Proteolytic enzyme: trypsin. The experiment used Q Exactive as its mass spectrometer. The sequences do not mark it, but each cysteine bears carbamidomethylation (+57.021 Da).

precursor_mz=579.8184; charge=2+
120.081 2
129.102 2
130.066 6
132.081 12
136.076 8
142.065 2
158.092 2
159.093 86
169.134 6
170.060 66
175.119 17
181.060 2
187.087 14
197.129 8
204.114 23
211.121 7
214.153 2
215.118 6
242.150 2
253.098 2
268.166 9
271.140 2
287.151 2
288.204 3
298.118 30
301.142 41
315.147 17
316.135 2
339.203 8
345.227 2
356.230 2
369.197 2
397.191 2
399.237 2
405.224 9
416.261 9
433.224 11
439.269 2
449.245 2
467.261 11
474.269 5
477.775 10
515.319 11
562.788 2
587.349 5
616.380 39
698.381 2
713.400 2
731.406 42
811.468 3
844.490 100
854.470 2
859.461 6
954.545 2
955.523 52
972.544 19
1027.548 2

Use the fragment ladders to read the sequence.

Since the precursor at m/z 579.8184 has charge 2+, its neutral mass is 1157.622 Da.

y series, read from the C-terminus, starting from water plus a proton (19.018):
y1 175.119: +156.101 = R
y2 288.204: +113.085 = L/I
y3 416.261: +128.057 = Q
y5 616.380: +200.119 = a gap that could be L/I + S, or T + V
y6 731.406: +115.026 = D
y7 844.490: +113.084 = L/I
y8 972.544: +128.054 = Q
From: last y ion; to: whole peptide (MH+); difference: 186.09 = W

Putting the steps together: WQLD[200.119]QLR. This is not a full sequence. Each L may be isoleucine.

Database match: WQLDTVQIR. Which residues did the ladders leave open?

200.119 Da is TV, whose residues add up to 200.116.
The whole peptide comes to 1157.619 Da, against 1157.622 measured.

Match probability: 99%
Fragment matches: 175.119 y1 | 288.204 y2 | 416.261 y3 | 616.380 y5 | 731.406 y6 | 844.490 y7 | 972.544 y8 | 315.147 b2 | 158.092 y1-NH3 | 399.237 y3-NH3 | 713.400 y6-H2O | 954.545 y8-H2O | 955.523 y8-NH3 | 477.775 y8-H2O++ | 298.118 b2-NH3 | 287.151 a2 | 214.153 int QL-CO | 242.150 int QL | 159.093 imm. W